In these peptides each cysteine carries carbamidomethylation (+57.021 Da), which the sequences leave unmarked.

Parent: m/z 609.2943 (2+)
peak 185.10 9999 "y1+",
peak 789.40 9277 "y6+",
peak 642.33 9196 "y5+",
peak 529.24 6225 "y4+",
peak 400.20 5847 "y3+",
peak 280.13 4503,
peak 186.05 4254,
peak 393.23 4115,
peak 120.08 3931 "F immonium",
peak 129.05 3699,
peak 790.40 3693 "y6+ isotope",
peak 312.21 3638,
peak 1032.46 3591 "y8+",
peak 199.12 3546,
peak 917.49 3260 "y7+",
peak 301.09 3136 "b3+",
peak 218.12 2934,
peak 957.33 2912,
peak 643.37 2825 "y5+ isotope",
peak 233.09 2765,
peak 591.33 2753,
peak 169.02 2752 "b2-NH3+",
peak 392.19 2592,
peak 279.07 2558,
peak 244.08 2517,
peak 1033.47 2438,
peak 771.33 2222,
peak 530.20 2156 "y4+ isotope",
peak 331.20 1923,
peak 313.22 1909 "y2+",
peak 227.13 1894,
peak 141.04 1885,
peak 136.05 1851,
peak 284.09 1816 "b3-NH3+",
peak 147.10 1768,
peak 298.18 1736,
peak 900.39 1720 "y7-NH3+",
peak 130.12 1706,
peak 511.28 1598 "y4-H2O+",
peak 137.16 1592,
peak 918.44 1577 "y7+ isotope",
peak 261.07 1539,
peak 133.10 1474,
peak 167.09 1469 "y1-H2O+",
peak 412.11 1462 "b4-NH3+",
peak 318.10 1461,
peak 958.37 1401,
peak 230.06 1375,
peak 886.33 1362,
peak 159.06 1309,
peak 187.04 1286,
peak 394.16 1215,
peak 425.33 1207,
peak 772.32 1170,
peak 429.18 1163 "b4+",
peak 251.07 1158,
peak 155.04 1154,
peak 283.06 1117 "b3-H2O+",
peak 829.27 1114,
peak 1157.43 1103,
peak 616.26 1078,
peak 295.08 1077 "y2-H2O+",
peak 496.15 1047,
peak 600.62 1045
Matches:
  ANDQFLESQR[+10.0083] (confidence 99%)
Modifications: a heavy SILAC label on R10 | Formula: C44[13C]6H78N12[15N]4O19 | Calculated mass: 1216.5712 Da | Mass error: +2.4 ppm | Share of listed intensity explained: 49% | Backbone bonds with an ion: 8 of 9 | Protein match: Rab GTPase-binding effector protein 1 (RABEP1, Q15276) | Protein positions: 283-292 | Organism: Homo sapiens | Precursor neutral mass: 1216.574 Da

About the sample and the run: The sample is from Homo sapiens. Run on Orbitrap Fusion. Fragment tolerance: 0.5 m/z.